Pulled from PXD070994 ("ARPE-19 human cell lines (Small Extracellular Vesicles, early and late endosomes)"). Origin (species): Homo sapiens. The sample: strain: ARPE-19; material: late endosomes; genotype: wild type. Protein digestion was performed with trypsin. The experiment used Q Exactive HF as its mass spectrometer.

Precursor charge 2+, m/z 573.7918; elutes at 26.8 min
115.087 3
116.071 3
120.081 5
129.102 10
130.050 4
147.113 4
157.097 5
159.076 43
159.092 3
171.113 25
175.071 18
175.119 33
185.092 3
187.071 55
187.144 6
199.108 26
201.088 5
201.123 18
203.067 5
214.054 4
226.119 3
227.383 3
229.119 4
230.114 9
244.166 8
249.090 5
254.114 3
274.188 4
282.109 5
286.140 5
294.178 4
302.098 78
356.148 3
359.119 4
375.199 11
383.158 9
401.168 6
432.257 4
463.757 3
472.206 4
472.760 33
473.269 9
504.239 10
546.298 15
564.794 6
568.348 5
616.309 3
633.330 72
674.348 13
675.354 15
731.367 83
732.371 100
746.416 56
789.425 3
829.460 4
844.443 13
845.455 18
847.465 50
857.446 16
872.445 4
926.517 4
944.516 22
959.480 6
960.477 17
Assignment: DSPTLSNSGIR
Certainty: confident, 99%
Mods: none; Molecular formula: C46H79N15O19; Calculated monoisotopic mass: 1145.5677 Da; Explained intensity: 33%; Bonds covered: 7 of 10; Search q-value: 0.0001; Protein's organism: Homo sapiens; Precursor neutral mass: 1145.569 Da; Residues whose order the peaks leave open: D1-S2, S8-I10
Assigned peaks: {"175.071": "a2", "175.119": "y1", "203.067": "b2", "282.109": "b3-H2O", "286.140": "int(SPT)", "383.158": "b4-H2O", "401.168": "b4", "432.257": "y4", "463.757": "y9-H2O 2+", "472.760": "y9 2+", "546.298": "y5", "616.309": "y6-NH3", "633.330": "y6", "746.416": "y7", "829.460": "y8-H2O", "847.465": "y8", "944.516": "y9"}
Looks chimeric with: DADIGVAEAER/2 at m/z 573.27, with b2 187.071, b3 302.098, y3 375.199, b5 472.206, y4 504.239, y6 674.348, y7 731.367, y9 959.480